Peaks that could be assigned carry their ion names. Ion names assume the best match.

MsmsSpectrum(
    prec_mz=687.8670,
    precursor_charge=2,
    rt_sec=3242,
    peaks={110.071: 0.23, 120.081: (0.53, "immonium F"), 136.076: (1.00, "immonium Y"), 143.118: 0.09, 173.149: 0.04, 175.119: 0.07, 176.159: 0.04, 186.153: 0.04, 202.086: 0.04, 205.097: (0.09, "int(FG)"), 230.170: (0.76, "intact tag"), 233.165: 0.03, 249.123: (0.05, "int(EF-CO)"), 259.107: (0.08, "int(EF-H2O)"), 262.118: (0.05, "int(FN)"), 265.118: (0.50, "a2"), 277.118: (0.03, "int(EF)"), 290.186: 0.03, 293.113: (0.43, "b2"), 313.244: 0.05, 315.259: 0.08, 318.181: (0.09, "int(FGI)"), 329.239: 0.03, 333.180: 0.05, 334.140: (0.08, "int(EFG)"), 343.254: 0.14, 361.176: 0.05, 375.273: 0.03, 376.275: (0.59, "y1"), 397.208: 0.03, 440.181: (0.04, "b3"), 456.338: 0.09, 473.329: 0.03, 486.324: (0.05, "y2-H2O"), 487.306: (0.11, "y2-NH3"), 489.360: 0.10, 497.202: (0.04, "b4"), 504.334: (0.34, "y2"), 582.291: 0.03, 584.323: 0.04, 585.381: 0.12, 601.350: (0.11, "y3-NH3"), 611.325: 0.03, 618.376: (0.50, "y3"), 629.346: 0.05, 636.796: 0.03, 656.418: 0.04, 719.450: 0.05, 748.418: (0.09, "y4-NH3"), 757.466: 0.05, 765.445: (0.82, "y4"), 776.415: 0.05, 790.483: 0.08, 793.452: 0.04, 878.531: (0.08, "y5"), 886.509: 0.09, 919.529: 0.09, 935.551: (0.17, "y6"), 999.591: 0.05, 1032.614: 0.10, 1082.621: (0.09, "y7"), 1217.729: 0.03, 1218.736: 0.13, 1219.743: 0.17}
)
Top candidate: YEFGIFNQK(tmt) [0.99]
Mods: a TMT 6/10/11-plex tag on K9 | Elemental formula: C63[13C]4H96N13[15N]O17 | Calculated monoisotopic mass: 1373.7182 Da | Mass error: +0.9 ppm | Bonds covered: 7 of 8 | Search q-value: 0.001 | Stretches of unproven order: Y1-E2

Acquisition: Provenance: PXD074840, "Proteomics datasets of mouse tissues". The sample was taken from Mus musculus. Sample details: strain: C57BL/6N; sex: male and female mixed in TMT set. Digestion enzyme: trypsin. These are HCD spectra acquired on Orbitrap Exploris 240.